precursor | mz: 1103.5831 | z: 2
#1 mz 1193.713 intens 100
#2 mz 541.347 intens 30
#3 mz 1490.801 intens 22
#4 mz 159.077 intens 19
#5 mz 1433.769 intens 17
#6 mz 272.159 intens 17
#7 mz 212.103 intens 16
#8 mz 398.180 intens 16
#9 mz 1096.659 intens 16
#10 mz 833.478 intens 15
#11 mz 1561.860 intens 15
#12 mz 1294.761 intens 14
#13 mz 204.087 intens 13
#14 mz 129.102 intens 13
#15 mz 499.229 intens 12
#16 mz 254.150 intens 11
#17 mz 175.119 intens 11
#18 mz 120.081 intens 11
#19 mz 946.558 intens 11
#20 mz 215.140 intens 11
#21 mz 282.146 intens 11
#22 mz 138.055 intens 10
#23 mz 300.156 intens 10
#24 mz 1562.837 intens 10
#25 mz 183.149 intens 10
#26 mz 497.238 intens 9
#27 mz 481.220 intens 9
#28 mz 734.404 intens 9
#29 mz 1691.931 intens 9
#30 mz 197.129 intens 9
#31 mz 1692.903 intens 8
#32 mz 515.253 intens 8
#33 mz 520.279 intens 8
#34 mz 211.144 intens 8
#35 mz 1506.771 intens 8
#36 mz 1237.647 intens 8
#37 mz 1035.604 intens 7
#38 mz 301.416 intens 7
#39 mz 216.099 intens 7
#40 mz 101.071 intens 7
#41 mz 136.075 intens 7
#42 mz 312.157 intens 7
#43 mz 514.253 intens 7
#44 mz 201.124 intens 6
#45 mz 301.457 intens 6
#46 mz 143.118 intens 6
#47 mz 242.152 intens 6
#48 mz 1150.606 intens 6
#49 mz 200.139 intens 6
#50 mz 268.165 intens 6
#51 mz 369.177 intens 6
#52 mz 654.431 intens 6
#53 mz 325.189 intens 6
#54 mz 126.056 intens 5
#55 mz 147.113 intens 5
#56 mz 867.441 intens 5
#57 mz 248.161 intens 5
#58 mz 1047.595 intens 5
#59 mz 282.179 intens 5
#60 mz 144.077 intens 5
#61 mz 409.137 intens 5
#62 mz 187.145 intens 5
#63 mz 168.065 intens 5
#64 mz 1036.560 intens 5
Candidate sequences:
- (+57.02)-EISQPNWTPPPEVTLVLTK: 0.20
- E(+57.02)ISQPNWTPPPEVTLVLTK: 0.15
Neutral mass: 2205.152 Da
What each peak is (first sequence): 101.071 imm Q, 129.102 y1-H2O, 147.113 y1, 159.077 a1, 248.161 y2, 272.159 a2, 282.146 b2-H2O, 300.156 b2, 369.177 b3-H2O, 398.180 PNW internal, 497.238 b4-H2O, 499.229 PNWT internal, 520.279 PPPEV internal, 1096.659 y10, 1193.713 y11, 1294.761 y12, 1691.931 y15

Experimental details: The sample was obtained from Equus caballus. The protein sample was treated with trypsin for digestion. MS2 spectra: HCD, acquired on Q Exactive HF.